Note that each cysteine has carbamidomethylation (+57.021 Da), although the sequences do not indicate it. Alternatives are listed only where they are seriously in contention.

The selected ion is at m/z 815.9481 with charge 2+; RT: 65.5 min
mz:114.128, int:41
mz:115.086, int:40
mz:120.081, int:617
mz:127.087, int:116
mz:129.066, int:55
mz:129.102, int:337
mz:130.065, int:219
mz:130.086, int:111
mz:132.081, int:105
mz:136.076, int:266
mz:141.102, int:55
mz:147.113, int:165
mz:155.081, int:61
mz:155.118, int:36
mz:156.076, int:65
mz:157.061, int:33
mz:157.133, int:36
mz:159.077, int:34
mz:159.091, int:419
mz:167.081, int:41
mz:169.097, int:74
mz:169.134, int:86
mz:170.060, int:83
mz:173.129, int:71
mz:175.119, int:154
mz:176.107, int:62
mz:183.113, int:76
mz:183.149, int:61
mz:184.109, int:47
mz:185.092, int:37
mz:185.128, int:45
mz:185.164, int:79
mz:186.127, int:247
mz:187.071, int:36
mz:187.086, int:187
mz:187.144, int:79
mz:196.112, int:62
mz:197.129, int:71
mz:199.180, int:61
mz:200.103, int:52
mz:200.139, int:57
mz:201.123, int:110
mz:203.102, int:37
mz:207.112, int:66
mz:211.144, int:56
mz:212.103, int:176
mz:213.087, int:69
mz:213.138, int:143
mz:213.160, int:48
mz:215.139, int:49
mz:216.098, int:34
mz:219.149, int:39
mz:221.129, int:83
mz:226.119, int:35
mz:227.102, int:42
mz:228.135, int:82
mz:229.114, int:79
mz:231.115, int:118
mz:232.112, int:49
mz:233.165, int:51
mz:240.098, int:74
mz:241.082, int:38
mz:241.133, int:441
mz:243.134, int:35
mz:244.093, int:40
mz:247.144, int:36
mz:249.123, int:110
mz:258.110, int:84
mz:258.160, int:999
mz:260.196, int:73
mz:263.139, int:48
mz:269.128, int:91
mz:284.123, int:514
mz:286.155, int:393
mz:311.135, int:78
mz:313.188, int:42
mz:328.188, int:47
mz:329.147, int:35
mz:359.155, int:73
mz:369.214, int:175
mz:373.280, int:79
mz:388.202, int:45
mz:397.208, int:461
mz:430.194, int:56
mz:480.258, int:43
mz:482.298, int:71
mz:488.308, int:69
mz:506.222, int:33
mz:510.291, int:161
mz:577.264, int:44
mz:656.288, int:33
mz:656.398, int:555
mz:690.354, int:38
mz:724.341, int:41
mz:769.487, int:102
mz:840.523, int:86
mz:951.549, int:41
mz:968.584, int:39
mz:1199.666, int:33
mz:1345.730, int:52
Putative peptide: WVFTEQALPADLIK, near certain, 98%
Mods: none
Elemental formula: C78H119N17O21
Calculated mass: 1629.8766 Da
Error: +3.1 ppm
Share of listed intensity explained: 49%
Cleavages seen: 9 of 13
Termini: one end was not made by the enzyme
Marked peaks:
| m/z | ion |
|---|---|
| 120.081 | imm. F |
| 129.102 | y1-H2O+ |
| 130.086 | y1-NH3+ |
| 147.113 | y1+ |
| 159.091 | imm. W |
| 258.160 | a2+ |
| 260.196 | y2+ |
| 284.123 | int(PAD) |
| 286.155 | b2+ |
| 311.135 | int(EQA-H2O) |
| 313.188 | int(QAL) |
| 329.147 | int(EQA) |
| 359.155 | int(TEQ) |
| 373.280 | y3+ |
| 397.208 | int(LPAD) |
| 430.194 | int(TEQA) |
| 488.308 | y4+ |
| 506.222 | int(FTEQ) |
| 510.291 | int(PADLI) |
| 656.398 | y6+ |
| 769.487 | y7+ |
| 840.523 | y8+ |
| 951.549 | y9-NH3+ |
| 968.584 | y9+ |
| 1345.730 | y12+ |

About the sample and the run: Digest: trypsin. How were the ions fragmented? By HCD.